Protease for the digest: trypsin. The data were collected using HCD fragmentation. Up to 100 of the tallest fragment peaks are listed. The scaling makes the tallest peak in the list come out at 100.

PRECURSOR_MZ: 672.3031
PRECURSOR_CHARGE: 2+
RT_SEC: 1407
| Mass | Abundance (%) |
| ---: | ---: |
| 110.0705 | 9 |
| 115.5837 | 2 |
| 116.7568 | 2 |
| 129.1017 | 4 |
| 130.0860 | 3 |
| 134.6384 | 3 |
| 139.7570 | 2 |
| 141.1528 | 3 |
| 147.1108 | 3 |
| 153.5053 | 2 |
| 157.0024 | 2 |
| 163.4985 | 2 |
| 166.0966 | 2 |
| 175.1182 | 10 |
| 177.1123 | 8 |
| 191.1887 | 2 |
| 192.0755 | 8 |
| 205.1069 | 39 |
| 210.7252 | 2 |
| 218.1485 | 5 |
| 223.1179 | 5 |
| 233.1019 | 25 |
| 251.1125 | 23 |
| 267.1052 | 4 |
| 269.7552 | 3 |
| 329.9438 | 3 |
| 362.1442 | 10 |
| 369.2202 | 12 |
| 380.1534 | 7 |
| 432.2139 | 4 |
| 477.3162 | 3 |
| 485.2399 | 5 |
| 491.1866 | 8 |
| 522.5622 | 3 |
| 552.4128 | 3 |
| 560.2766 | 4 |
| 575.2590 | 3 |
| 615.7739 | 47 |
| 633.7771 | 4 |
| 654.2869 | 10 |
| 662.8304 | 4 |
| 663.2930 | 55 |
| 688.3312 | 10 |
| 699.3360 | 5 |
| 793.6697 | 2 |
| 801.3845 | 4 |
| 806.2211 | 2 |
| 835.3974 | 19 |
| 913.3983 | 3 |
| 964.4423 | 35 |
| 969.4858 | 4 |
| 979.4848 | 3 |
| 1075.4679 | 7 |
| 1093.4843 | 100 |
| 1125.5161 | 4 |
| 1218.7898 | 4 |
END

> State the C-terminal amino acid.
That is arginine (R).

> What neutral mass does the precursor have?
That works out to 1342.592 Da: (m/z − 1.00728) × 2.

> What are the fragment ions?
110.0705 is H immonium; 175.1182 is y1; 223.1179 is a2; 233.1019 is b2-H2O; 251.1125 is b2; 267.1052 is HE internal; 362.1442 is b3-H2O; 380.1534 is b3; 432.2139 is y3; 491.1866 is b4-H2O; 560.2766 is y4; 615.7739 is y9++; 663.2930 is parent-H2O++; 688.3312 is y5; 835.3974 is y6; 964.4423 is y7; 1075.4679 is y8-H2O; 1093.4843 is y8

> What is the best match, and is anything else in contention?
(+42.01)-AHEEFQQQER
Confidence in the match: 99%

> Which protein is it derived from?
RasGAP-activating-like protein 1 (RASAL1, O95294), residues 785 to 794.

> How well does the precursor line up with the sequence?
The computed m/z is 672.3024; the error is therefore +1.1 ppm.

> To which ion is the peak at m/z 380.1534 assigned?
Ion b3 is the peak at m/z 380.1534: the first 3 residues (AHE), charge 1+.

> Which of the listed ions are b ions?
b2 and b3.